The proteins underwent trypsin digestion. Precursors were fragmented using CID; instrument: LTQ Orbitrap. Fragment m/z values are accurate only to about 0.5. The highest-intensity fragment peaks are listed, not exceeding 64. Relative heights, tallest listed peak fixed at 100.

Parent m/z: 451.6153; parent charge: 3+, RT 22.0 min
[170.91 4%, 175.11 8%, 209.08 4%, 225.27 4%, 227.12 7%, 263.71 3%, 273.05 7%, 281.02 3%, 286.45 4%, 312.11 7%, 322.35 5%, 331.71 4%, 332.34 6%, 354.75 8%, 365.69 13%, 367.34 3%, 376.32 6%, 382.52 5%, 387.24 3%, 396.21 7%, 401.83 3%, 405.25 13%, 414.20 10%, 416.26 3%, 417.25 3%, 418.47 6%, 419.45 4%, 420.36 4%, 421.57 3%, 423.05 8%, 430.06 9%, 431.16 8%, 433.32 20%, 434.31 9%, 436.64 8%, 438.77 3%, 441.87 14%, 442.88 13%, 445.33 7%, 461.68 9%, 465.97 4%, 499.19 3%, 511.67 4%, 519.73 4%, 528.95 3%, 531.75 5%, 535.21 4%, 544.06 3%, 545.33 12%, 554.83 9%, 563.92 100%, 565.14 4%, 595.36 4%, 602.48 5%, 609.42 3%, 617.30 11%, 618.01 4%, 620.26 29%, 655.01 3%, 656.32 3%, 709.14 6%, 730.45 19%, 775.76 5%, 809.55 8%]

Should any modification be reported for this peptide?
The answer is no.

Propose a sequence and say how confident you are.
LLERPTVIVANK
Assignment confidence: confident, 99%
Close rivals: none

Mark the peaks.
563.92 y10++ | 620.26 y11++ | 405.25 b7++ | 414.20 y4-NH3 or y11+++ | 554.83 y10-H2O++ | 461.68 b8++ | 809.55 b7 | 227.12 b2 | 609.42 b5